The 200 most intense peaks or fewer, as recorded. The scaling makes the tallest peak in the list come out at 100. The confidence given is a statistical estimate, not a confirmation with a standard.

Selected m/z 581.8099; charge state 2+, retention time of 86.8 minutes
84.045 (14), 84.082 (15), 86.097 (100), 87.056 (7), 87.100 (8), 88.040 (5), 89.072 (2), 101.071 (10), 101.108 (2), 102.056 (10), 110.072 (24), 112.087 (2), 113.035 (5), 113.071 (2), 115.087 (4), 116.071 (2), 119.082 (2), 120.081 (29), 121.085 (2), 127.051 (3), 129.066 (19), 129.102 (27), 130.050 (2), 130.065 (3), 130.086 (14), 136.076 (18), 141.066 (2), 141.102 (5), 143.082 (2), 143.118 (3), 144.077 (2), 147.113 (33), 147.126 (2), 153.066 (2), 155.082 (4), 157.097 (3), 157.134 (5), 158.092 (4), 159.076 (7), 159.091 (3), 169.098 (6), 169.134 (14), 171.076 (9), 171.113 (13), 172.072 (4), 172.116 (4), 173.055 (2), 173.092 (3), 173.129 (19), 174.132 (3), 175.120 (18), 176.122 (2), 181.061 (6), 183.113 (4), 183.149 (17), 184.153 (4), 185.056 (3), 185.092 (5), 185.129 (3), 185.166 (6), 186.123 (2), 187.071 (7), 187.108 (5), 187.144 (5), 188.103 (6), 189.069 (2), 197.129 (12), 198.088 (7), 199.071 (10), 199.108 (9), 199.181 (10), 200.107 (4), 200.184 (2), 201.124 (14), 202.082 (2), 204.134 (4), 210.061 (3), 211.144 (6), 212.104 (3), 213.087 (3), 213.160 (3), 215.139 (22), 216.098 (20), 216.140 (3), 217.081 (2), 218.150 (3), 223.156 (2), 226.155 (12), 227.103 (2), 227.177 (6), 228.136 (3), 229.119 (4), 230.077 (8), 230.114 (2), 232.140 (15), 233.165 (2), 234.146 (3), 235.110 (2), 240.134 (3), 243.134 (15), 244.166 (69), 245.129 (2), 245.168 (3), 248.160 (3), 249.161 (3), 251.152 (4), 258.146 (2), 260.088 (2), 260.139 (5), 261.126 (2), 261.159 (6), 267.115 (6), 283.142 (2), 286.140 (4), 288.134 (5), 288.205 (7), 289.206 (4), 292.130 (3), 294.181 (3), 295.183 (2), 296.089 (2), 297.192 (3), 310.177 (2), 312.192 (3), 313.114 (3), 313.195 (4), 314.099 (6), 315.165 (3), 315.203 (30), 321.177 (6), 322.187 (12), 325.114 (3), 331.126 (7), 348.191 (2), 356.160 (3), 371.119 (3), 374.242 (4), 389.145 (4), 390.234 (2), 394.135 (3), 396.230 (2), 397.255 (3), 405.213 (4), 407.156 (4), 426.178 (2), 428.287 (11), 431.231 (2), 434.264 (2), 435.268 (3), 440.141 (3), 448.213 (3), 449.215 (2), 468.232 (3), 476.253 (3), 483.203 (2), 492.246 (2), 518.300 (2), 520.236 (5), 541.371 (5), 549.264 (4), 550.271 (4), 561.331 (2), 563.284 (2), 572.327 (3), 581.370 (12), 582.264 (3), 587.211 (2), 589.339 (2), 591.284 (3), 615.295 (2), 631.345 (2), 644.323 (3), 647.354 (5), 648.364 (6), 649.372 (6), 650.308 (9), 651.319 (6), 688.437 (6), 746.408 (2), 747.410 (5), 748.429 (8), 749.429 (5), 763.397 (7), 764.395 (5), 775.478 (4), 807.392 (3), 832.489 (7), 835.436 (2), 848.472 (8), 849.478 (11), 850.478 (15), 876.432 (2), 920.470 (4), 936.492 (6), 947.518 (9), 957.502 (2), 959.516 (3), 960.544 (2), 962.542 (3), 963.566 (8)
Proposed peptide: TNDGSFILAPK
Match confidence: confident, 99%
Alternatives: nothing close
Modified residues: none | Error: +1.9 ppm | Intensity explained: 37% | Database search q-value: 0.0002 | Protein's organism: Caenorhabditis elegans | Neutral mass: 1161.605 Da
Peak assignments: 84.082 imm(K-NH3), 86.097 imm(L/I), 87.056 imm(N), 87.100 imm(L/I) iso1, 88.040 imm(D), 101.108 imm(K), 120.081 imm(F), 121.085 imm(F) iso1, 129.102 y1-H2O+, 130.086 y1-NH3+, 147.113 y1+, 188.103 a2+, 198.088 b2-H2O+, 199.071 b2-NH3+, 216.098 b2+, 226.155 y2-H2O+, 244.166 y2+, 245.168 y2+ iso1, 260.088 int DGS, 292.130 int GSF, 297.192 y3-H2O+, 313.114 b3-H2O+, 314.099 b3-NH3+, 315.203 y3+, 331.126 b3+, 348.191 int SFI, 371.119 b4-NH3+, 374.242 int FIL, 405.213 int GSFI, 407.156 int DGSF, 428.287 y4+, 541.371 y5+, 688.437 y6+, 775.478 y7+, 832.489 y8+, 947.518 y9+

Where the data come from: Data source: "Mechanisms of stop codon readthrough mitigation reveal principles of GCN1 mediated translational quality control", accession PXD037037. Organisms in this study: Caenorhabditis elegans and Homo sapiens. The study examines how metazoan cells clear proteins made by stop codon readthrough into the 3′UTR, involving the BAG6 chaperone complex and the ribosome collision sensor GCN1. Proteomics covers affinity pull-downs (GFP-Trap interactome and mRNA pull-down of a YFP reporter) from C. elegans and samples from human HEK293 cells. The protein sample was treated with trypsin for digestion. Acquired on Q Exactive HF with HCD.